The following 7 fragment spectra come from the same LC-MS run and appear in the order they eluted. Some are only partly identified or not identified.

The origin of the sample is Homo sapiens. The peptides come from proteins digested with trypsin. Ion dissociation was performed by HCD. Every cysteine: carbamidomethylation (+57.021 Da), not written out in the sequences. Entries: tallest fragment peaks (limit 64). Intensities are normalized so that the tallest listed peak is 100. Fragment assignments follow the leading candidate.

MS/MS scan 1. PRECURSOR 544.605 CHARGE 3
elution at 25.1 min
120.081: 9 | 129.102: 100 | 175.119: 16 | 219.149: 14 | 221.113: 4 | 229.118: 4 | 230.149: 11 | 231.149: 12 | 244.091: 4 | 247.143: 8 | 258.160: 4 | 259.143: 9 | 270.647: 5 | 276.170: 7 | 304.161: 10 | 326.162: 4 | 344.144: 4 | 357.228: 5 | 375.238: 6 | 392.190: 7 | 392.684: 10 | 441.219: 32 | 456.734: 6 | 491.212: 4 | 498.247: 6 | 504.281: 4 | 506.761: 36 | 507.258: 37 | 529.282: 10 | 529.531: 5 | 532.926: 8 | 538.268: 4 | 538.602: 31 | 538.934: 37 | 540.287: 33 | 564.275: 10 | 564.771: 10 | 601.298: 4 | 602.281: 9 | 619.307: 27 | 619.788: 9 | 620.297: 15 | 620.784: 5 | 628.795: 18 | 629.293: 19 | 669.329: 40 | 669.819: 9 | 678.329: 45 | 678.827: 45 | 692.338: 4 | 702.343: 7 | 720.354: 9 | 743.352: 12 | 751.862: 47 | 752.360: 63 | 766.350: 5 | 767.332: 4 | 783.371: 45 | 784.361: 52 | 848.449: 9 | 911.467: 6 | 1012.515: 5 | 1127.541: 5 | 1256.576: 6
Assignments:
175.119: y1 +R
304.161: y2 +E
441.219: y3 +H
221.113: y3(2+)
540.287: y4 +V
270.647: y4(2+)
669.329: y5 +E
783.371: y6 +N
392.190: y6(2+)
911.467: y7 +K
1012.515: y8 +T
506.761: y8(2+)
1127.541: y9 +D
564.275: y9(2+)
1256.576: y10 +E
628.795: y10(2+)
678.329: y11(2+) +V
751.862: y12(2+) +F
276.170: b2 +KF
375.238: b3 +V
504.281: b4 +E
619.307: b5 +D
720.354: b6 +T
848.449: b7 +K
326.162: y5-18(2+)
766.350: y6-17
498.247: y8-17(2+)
619.788: y10-18(2+)
669.819: y11-17(2+)
743.352: y12-17(2+)
258.160: b2-18
259.143: b2-17
357.228: b3-18
601.298: b5-18
602.281: b5-17
702.343: b6-18
538.268: precursor-18(3+)
538.602: precursor-17(3+)
219.149: int FV-28
229.118: int VE
230.149: int TK
244.091: int NE
247.143: int FV
344.144: int VED
491.212: int FVED
120.081: imm. F
538.934: precursor-17(3+)+i
564.771: y9(2+)+i
629.293: y10(2+)+i
678.827: y11(2+)+i
752.360: y12(2+)+i
Possible sequences:
1) KFVEDTKNEVHER as its M+1 isotope	fairly high, 90%
Modifications: none; Bond coverage: 12 of 12; Organism: Homo sapiens; Stretches of unproven order: none

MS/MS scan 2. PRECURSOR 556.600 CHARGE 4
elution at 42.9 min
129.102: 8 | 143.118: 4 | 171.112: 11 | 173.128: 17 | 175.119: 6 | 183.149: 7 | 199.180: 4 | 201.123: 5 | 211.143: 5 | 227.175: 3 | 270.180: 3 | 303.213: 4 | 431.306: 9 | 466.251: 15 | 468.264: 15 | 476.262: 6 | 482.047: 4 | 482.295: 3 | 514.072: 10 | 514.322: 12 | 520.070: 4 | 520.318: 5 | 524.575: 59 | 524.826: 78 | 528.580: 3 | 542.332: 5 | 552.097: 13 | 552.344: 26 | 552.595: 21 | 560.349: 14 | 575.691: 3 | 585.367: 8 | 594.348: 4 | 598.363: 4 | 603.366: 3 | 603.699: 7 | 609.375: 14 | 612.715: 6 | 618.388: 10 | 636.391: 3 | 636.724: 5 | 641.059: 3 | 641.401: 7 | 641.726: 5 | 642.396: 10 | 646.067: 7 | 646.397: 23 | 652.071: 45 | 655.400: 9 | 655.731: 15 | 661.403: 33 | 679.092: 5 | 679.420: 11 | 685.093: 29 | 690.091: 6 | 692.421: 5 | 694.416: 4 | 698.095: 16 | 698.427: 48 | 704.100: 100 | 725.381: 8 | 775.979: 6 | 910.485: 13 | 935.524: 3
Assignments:
303.213: y2 +RK
431.306: y3 +K
560.349: y4 +E
585.367: y14(3+)
618.388: y15(3+) +V
652.071: y16(3+) +T
685.093: y17(3+) +V
514.072: y17(4+)
704.100: y18(3+) +G
171.112: b2 +LG
270.180: b3 +V
598.363: b16(3+)
641.059: b17(3+) +K
129.102: y1-18
143.118: a2
552.097: precursor-18(4+)
552.344: precursor-17(4+)
514.322: y17(4+)+i
552.595: precursor-17(4+)+i
Possible sequences:
1) LGVTVLSRILARRLDEKRK	fairly high, 90%
Modifications: none; Bond coverage: 8 of 18; Organism: Homo sapiens; Stretches of unproven order: L6-D15, R18-K19

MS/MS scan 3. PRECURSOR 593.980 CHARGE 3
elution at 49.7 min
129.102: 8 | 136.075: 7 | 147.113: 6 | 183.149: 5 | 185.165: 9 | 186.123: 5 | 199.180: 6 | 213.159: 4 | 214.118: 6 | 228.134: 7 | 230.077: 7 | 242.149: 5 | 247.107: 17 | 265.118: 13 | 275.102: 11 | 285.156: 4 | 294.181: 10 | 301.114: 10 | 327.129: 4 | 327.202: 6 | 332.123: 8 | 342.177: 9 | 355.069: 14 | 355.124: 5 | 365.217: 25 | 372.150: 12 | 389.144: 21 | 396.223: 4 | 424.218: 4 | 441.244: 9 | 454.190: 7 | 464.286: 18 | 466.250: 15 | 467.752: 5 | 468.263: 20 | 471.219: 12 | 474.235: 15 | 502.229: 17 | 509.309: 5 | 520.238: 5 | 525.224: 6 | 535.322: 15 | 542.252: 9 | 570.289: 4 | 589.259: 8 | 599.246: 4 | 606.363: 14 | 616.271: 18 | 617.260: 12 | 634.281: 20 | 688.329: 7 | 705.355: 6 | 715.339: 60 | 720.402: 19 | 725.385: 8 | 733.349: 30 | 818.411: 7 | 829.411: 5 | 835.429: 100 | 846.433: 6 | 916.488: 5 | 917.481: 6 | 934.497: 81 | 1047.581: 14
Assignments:
147.113: y1 +K
294.181: y2 +F
365.217: y3 +A
464.286: y4 +V
535.322: y5 +A
606.363: y6 +A
720.402: y7 +N
835.429: y8 +N[Deamidated]
934.497: y9 +V
467.752: y9(2+)
1047.581: y10 +L
520.238: b5
634.281: b6 +N
733.349: b7 +V
846.433: b8 +L
129.102: y1-18
275.102: b2-18
332.123: b3-18
389.144: b4-18
502.229: b5-18
616.271: b6-18
617.260: b6-17
715.339: b7-18
829.411: b8-17
265.118: a2
705.355: a7
185.165: int VL-28
186.123: int NV-28
213.159: int VL
214.118: int NV
228.134: int LN
230.077: int N[Deamidated]N
242.149: int AAV
285.156: int GLN
301.114: int N[Deamidated]NA
327.202: int LNV
342.177: int GGLN
372.150: int N[Deamidated]NAA
136.075: imm. Y
Possible sequences:
1) EYGGLNVLVN[Deamidated]NAAVAFK	fairly high, 95%
Modifications: deamidation on N10; Bond coverage: 12 of 16; Organism: Homo sapiens; Stretches of unproven order: E1-L5

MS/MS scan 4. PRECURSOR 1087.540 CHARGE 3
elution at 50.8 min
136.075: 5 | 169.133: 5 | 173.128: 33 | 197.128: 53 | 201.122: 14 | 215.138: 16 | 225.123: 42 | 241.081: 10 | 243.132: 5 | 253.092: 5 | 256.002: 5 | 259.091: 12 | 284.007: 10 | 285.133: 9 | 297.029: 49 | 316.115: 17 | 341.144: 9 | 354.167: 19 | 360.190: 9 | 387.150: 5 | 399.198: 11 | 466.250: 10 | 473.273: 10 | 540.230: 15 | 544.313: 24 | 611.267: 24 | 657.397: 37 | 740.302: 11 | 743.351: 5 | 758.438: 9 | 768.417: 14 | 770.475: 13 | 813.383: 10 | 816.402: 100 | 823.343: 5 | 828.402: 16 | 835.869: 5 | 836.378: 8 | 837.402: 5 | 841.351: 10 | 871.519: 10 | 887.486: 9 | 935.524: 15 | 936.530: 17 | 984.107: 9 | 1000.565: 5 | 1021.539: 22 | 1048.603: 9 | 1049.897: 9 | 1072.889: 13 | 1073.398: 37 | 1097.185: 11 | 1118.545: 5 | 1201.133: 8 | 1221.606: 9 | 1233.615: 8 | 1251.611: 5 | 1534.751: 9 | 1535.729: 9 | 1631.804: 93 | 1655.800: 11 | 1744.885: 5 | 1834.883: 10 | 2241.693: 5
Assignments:
399.198: y3 +HDK
1021.539: y9
1251.611: y11 +TE
1534.751: y14 +PDA
1631.804: y15 +P
816.402: y15(2+)
1744.885: y16 +L
1201.133: y22(2+)
1233.615: y11-18
316.115: int EEG
360.190: int PVY
387.150: int EEGA
473.273: int PVYL
544.313: int PVYLA
611.267: int PPDATE
657.397: int PVYLAL
136.075: imm. Y
Possible sequences:
1) [Carbamyl]-TVEEGAETPVYLALLPPDATEPQGQLVHDK	low, 60%

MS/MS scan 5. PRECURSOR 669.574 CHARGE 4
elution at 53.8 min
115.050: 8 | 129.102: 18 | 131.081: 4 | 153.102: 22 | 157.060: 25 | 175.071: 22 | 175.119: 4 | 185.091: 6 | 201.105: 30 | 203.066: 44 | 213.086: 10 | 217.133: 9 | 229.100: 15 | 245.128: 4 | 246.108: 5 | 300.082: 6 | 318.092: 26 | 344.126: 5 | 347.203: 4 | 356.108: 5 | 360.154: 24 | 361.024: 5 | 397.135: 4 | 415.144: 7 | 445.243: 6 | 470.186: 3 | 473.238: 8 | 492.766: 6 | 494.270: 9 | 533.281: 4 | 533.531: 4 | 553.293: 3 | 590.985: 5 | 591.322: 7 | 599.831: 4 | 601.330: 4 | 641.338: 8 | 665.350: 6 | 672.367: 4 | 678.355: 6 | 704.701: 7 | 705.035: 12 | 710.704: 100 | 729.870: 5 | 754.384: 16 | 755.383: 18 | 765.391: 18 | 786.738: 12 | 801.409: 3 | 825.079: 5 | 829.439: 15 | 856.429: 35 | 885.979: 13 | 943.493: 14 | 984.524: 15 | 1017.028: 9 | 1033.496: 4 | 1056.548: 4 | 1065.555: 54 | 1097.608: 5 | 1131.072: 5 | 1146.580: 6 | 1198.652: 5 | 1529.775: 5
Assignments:
175.119: y1 +R
347.203: y3 +AT
494.270: y4 +F
641.338: y5 +F
755.383: y6 +N
856.429: y7 +T
984.524: y8 +K
492.766: y8(2+)
1097.608: y9 +L
1198.652: y10 +T
599.831: y10(2+)
665.350: y11(2+) +M
729.870: y12(2+) +E
1529.775: y13 +A
765.391: y13(2+)
829.439: y14(2+) +K
553.293: y14(3+)
885.979: y15(2+) +I
590.985: y15(3+)
943.493: y16(2+) +D
1017.028: y17(2+) +F
678.355: y17(3+)
1065.555: y18(2+) +P
710.704: y18(3+)
1131.072: y19(2+) +M
754.384: y19(3+)
786.738: y20(3+) +P
825.079: y21(3+) +D
203.066: b2 +SD
318.092: b3 +D
415.144: b4 +P
591.322: y10-17(2+)
1056.548: y18-18(2+)
300.082: b3-18
397.135: b4-18
175.071: a2
185.091: int DP-28
201.105: int PM-28
213.086: int DP
217.133: int PF-28
229.100: int PM
245.128: int PF
344.126: int DPM
360.154: int PFD
473.238: int PFDI
601.330: int PFDIK
672.367: int PFDIKA
Possible sequences:
1) SDDPMPFDIKAEMTLKTNFFATR	high, 99%
Modifications: none; Bond coverage: 20 of 22; Organism: Homo sapiens; Stretches of unproven order: S1-D2, A21-T22

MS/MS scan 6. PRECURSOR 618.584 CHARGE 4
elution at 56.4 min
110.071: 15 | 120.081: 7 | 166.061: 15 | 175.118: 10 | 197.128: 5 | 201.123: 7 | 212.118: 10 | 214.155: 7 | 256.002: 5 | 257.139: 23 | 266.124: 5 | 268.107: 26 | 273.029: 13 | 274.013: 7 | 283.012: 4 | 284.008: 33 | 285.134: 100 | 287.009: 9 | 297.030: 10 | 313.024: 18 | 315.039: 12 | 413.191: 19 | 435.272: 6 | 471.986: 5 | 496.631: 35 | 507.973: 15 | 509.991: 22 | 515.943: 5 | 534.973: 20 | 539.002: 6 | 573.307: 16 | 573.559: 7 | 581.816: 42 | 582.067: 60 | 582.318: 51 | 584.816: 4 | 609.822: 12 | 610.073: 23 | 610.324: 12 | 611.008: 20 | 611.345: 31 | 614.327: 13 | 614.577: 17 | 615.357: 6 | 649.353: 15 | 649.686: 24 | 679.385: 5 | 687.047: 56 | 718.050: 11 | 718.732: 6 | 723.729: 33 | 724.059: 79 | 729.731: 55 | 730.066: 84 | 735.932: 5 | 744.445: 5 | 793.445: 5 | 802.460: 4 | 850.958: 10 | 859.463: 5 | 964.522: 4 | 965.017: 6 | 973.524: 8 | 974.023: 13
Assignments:
175.118: y1 +R
435.272: y3 +FL
744.445: y12(2+)
496.631: y12(3+)
534.973: y13(3+) +D
859.463: y14(2+) +D
573.307: y14(3+)
611.008: y15(3+) +I
973.524: y16(2+) +D
649.353: y16(3+)
687.047: y17(3+) +L
729.731: y18(3+) +Q
581.816: y19(4+) +H
285.134: b2 +FH
413.191: b3 +Q
802.460: y6-17
615.357: y10-17(2+)
679.385: y11-17(2+)
735.932: y12-17(2+)
793.445: y13-17(2+)
850.958: y14-17(2+)
964.522: y16-18(2+)
965.017: y16-17(2+)
257.139: a2
614.327: precursor-17(4+)
110.071: imm. H
120.081: imm. F
582.067: y19(4+)+i
582.318: y19(4+)+2i
611.345: y15(3+)+i
614.577: precursor-17(4+)+i
649.686: y16(3+)+i
730.066: y18(3+)+i
974.023: y16(2+)+i
Possible sequences:
1) FHQLDIDDLQSIRALRDFLR	fairly high, 90%
Modifications: none; Bond coverage: 10 of 19; Stretches of unproven order: L9-D17, F18-L19

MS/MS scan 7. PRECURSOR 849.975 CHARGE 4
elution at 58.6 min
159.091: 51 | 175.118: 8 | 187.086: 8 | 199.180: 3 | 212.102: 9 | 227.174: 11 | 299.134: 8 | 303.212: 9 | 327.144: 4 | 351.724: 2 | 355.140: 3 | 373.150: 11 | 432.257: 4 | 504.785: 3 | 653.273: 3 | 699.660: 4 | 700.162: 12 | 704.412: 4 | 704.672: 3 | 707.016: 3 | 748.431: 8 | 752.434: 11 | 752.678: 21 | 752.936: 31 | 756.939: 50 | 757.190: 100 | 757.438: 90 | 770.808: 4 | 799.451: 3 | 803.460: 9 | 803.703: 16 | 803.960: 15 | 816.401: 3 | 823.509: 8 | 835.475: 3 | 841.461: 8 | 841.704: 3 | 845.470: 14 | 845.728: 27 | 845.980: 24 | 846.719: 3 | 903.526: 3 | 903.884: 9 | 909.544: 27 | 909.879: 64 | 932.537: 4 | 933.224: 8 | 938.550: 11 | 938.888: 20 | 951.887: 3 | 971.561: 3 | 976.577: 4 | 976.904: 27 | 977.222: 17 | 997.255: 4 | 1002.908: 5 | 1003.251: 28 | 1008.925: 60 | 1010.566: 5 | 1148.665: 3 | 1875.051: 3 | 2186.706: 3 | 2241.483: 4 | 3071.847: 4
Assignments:
175.118: y1 +R
303.212: y2 +K
432.257: y3 +E
770.808: y20(3+)
909.544: y24(3+)
938.550: y25(3+) +S
976.577: y26(3+) +N
1008.925: y27(3+) +P
756.939: y27(4+)
803.460: y28(4+) +W
373.150: b3 +EGW
799.451: y6-17
748.431: y12-17(2+)
355.140: b3-18
653.273: b6-18
845.470: precursor-18(4+)
845.728: precursor-17(4+)
299.134: int PNS
159.091: imm. W
757.190: y27(4+)+i
757.438: y27(4+)+2i
845.980: precursor-17(4+)+i
909.879: y24(3+)+i
938.888: y25(3+)+i
Possible sequences:
1) EGWPNSPYGVSKLGVTVLSRILARRLDEKR	fairly high, 90%
Modifications: none; Bond coverage: 9 of 29; Organism: Homo sapiens; Stretches of unproven order: E1-G2, P7-V10, S11-D27